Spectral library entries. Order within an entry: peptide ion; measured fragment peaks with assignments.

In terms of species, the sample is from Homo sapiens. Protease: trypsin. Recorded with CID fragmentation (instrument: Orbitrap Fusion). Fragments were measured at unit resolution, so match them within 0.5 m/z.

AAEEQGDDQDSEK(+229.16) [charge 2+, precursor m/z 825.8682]
(376.29 m/z, 45)[y(1)] (400.86 m/z, 32) (505.02 m/z, 41) (511.31 m/z, 32) (527.43 m/z, 32) (529.29 m/z, 33)[b(5)] (559.03 m/z, 32) (578.07 m/z, 33) (591.93 m/z, 33) (616.83 m/z, 31)
(625.30 m/z, 31) (690.18 m/z, 47) (707.34 m/z, 61)[y(4)] (708.38 m/z, 34)[y(4) iso1] (752.92 m/z, 31) (754.84 m/z, 43)[y(11)^2] (757.93 m/z, 32) (765.39 m/z, 31) (787.18 m/z, 32) (798.00 m/z, 32)
(799.03 m/z, 33) (803.85 m/z, 33) (808.05 m/z, 61) (816.92 m/z, 61)[precursor-18^2] (835.26 m/z, 43)[y(5)] (852.37 m/z, 33) (914.35 m/z, 31) (926.27 m/z, 34) (944.32 m/z, 34)[b(9)] (946.38 m/z, 33)
(950.42 m/z, 45)[y(6)] (974.38 m/z, 31) (1042.40 m/z, 35) (1059.28 m/z, 43)[b(10)] (1065.37 m/z, 33)[y(7)] (1122.57 m/z, 100)[y(8)] (1171.23 m/z, 37) (1233.48 m/z, 32) (1275.51 m/z, 35)[b(12)] (1532.33 m/z, 32)
Assignment confidence: 0.99

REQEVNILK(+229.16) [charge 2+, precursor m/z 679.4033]
(230.16 m/z, 9) (376.29 m/z, 35)[y(1)] (442.05 m/z, 11) (463.25 m/z, 12) (489.36 m/z, 20)[y(2)] (511.10 m/z, 17) (543.24 m/z, 16)[b(4)] (602.35 m/z, 9)[y(3)] (626.47 m/z, 12) (635.06 m/z, 23)
(639.55 m/z, 11) (650.16 m/z, 9) (657.57 m/z, 15) (661.63 m/z, 11) (667.38 m/z, 10) (670.90 m/z, 100) (716.52 m/z, 17)[y(4)] (745.57 m/z, 11) (773.35 m/z, 9) (778.33 m/z, 14)
(779.46 m/z, 9) (787.00 m/z, 11) (788.09 m/z, 11) (788.94 m/z, 11) (810.17 m/z, 13) (815.54 m/z, 19)[y(5)] (869.47 m/z, 9)[b(7)] (870.76 m/z, 10) (944.51 m/z, 12)[y(6)] (982.50 m/z, 24)[b(8)]
(1000.50 m/z, 11) (1072.62 m/z, 12)[y(7)] (1128.60 m/z, 13) (1183.62 m/z, 15) (1185.75 m/z, 11) (1200.59 m/z, 30) (1201.66 m/z, 34)[y(8)] (1202.64 m/z, 22)[y(8) iso1] (1203.61 m/z, 16) (1298.76 m/z, 9)
Assignment confidence: 0.99

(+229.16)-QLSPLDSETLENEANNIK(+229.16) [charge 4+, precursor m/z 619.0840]
(359.28 m/z, 10)[y(1)-17 or y(4)^2] (376.22 m/z, 100)[y(1)] (377.30 m/z, 14)[y(1) iso1] (485.62 m/z, 10) (489.34 m/z, 12)[y(2)] (516.40 m/z, 12)[y(7)^2] (541.23 m/z, 15) (541.84 m/z, 16) (550.13 m/z, 14) (558.31 m/z, 20)[b(3)]
(580.75 m/z, 33)[y(8)^2] (586.42 m/z, 11)[y(3)-17] (591.52 m/z, 13) (600.73 m/z, 23)[b(9)^2] (601.36 m/z, 12) (602.35 m/z, 10) (603.48 m/z, 10) (605.97 m/z, 23) (607.12 m/z, 14) (610.27 m/z, 57)
(637.25 m/z, 25)[y(9)^2 or b(4)-18] (648.45 m/z, 44)[b(10)-18^2] (656.46 m/z, 27) (657.44 m/z, 18) (662.49 m/z, 14) (679.34 m/z, 19) (684.62 m/z, 13) (687.80 m/z, 33)[y(10)^2] (688.42 m/z, 29) (690.82 m/z, 20)
(694.11 m/z, 56) (695.20 m/z, 10) (700.12 m/z, 63) (713.75 m/z, 14) (721.70 m/z, 12) (843.43 m/z, 15)[b(13)^2] (853.55 m/z, 15)[y(13)^2] (911.07 m/z, 17) (984.58 m/z, 11) (993.05 m/z, 41)[b(16)^2]
Assignment confidence: 0.99

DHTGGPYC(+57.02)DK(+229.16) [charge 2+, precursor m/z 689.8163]
(236.22 m/z, 14) (253.10 m/z, 27)[b(2)] (336.19 m/z, 16)[b(3)-18] (354.09 m/z, 17)[b(3)] (376.29 m/z, 17)[y(1)] (411.13 m/z, 13)[b(4)] (463.25 m/z, 15) (468.14 m/z, 17)[b(5)] (475.77 m/z, 13) (491.42 m/z, 17)[y(2)]
(547.24 m/z, 14)[b(6)-18] (554.54 m/z, 14) (560.16 m/z, 13) (563.44 m/z, 26) (565.50 m/z, 15) (623.30 m/z, 16) (627.92 m/z, 16) (632.20 m/z, 37)[y(9)^2] (644.27 m/z, 15) (650.24 m/z, 15)
(651.29 m/z, 16)[y(3)] (663.14 m/z, 18) (666.85 m/z, 15) (667.95 m/z, 25) (668.66 m/z, 100) (669.48 m/z, 17) (671.25 m/z, 21) (672.11 m/z, 25) (680.79 m/z, 94)[precursor-18^2] (681.58 m/z, 14)
(705.55 m/z, 15) (728.20 m/z, 13)[b(7)] (743.31 m/z, 13) (814.24 m/z, 13)[y(4)] (870.21 m/z, 14)[b(8)-18] (875.77 m/z, 13) (911.45 m/z, 20)[y(5)] (1003.43 m/z, 15)[b(9)] (1025.52 m/z, 61)[y(7)] (1126.47 m/z, 36)[y(8)]
Assignment confidence: 0.99